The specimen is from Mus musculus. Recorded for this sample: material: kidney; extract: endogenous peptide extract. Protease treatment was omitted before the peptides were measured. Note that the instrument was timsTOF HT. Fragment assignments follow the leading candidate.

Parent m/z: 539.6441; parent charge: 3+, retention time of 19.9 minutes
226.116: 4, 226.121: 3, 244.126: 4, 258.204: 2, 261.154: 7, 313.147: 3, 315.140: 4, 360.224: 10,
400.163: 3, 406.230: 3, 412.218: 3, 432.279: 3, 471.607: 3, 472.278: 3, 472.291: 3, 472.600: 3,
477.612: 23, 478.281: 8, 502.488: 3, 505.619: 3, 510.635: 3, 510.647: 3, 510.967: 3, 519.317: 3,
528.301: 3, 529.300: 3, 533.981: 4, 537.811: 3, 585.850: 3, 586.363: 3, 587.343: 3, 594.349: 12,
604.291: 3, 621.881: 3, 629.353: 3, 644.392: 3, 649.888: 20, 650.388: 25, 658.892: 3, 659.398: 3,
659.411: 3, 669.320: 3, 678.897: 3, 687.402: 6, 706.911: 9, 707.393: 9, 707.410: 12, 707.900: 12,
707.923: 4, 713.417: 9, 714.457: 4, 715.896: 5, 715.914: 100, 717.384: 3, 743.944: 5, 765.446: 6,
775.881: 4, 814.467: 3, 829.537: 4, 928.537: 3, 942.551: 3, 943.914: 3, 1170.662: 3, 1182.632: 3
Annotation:
* 261.154 = y2 +KN
* 360.224 = y3 +V
* 604.291 = y5 +ED
* 717.384 = y6 +L
* 537.811 = y9++ +TKK
* 594.349 = y10++ +I
* 687.402 = y12++ +SV
* 715.914 = y13++ +G
* 477.612 = y13+++
* 765.446 = y14++ +V
* 510.635 = y14+++
* 244.126 = b3 +SVG
* 629.353 = b12++
* 678.897 = b13++ +V
* 478.281 = y8-H2O++
* 529.300 = y9-NH3++
* 1170.662 = y10-NH3
* 706.911 = y13-H2O++
* 707.393 = y13-NH3++
* 226.116 = b3-H2O
* 313.147 = b4-H2O
* 412.218 = b5-H2O
* 510.967 = y14+++ isotope
* 707.410 = y13-H2O++ isotope
* 707.900 = y13-NH3++ isotope
Candidate peptides:
1) SVGSVITKKLEDVKN (99%)
Calculated monoisotopic mass: 1615.9145 Da; Mass error: -2.5 ppm; Backbone bonds with an ion: 9 of 14; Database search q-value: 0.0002; Protein match: Tumor protein D52 (Tpd52, Q62393); Order taken from the database: S4-V5, T7-K9, E11-D12, K14-N15